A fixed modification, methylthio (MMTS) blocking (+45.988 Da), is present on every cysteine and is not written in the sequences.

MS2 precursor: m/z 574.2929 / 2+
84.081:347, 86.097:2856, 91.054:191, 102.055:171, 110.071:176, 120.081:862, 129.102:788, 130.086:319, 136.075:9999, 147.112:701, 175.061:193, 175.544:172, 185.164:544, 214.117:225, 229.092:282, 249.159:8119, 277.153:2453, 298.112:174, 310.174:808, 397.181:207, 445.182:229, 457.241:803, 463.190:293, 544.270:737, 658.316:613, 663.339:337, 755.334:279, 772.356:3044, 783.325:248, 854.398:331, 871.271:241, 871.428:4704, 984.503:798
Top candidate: YLVNNSFYK
Probability correct: 99%
Modified residues: none; Chemical formula: C55H78N12O15; Monoisotopic mass: 1146.5710 Da; Share of listed intensity explained: 93%; Protein: Dolichyl-diphosphooligosaccharide--protein glycosyltransferase subunit STT3 (STT3, P39007); Protein's organism: Saccharomyces cerevisiae; Order not fixed by the main ion series: none
Fragment matches: 147.112 -> y1 | 310.174 -> y2 | 457.241 -> y3 | 544.270 -> y4 | 658.316 -> y5 | 772.356 -> y6 | 871.428 -> y7 | 984.503 -> y8 | 277.153 -> b2 | 129.102 -> y1-H2O | 130.086 -> y1-NH3 | 755.334 -> y6-NH3 | 854.398 -> y7-NH3 | 249.159 -> a2 | 214.117 -> int(VN) | 229.092 -> int(NN) | 463.190 -> int(NNSF) | 84.081 -> immonium K-NH3 | 86.097 -> immonium L/I | 120.081 -> immonium F | 136.075 -> immonium Y

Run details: Sample source (organism): Saccharomyces cerevisiae. Sample details: material: whole cell lysate, affinity pulldown eluate; medium: YPD; time: mid-exponential phase. Proteolysis was carried out with trypsin. The data come from Q Exactive.